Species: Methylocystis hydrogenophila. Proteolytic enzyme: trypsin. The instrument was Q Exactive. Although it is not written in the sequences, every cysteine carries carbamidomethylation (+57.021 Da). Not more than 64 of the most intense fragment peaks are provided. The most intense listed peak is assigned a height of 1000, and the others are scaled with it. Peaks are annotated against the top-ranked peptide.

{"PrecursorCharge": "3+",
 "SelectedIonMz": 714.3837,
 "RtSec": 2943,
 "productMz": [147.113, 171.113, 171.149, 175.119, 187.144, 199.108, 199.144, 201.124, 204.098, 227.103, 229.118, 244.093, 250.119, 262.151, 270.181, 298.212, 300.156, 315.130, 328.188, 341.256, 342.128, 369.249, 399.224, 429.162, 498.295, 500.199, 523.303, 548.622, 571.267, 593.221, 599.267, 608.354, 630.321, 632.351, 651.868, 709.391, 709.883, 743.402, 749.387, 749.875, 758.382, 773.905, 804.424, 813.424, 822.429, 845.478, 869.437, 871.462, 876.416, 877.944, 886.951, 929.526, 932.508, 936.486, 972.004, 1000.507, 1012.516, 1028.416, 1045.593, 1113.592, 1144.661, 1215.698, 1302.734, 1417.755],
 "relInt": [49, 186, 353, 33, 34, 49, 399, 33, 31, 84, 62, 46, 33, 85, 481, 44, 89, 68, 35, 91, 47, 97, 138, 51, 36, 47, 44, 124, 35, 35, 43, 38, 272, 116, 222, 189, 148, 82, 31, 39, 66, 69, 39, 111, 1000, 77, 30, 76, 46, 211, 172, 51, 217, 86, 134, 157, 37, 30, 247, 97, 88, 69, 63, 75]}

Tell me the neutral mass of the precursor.
From (m/z − 1.00728) × 3 we get 2140.129 Da.

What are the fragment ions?
* 822.429 = y16++
* 270.181 = b3
* 199.144 = b2
* 171.149 = a2
* 1045.593 = y10
* 651.868 = y13++
* 932.508 = y9
* 877.944 = y17-H2O++
* 171.113 = int(VA)
* 886.951 = y17++
* 399.224 = int(VAVE)
* 972.004 = y19++
* 632.351 = y6
* 813.424 = y16-H2O++
* 369.249 = b4
* 341.256 = a4
* 300.156 = int(AVE)
* 1144.661 = y11
* 936.486 = y18++
* 227.103 = int(EP)
* 845.478 = y8
* 1417.755 = y14
* 773.905 = y15++
* 1215.698 = y12
* 1302.734 = y13
* 229.118 = int(VE)
* 429.162 = int(PEDS)
* 199.108 = int(EP-CO)
* 147.113 = y1
* 500.199 = int(PEDSA)
* 342.128 = int(PED)
* 523.303 = y10++
* 599.267 = int(PEDSAV)
* 608.354 = y12++
* 498.295 = b5
* 201.124 = int(LS)

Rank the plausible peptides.
VVAVEPEDSAVLSGRPPGPHK [confident]

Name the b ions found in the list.
b2, b3, b4 and b5.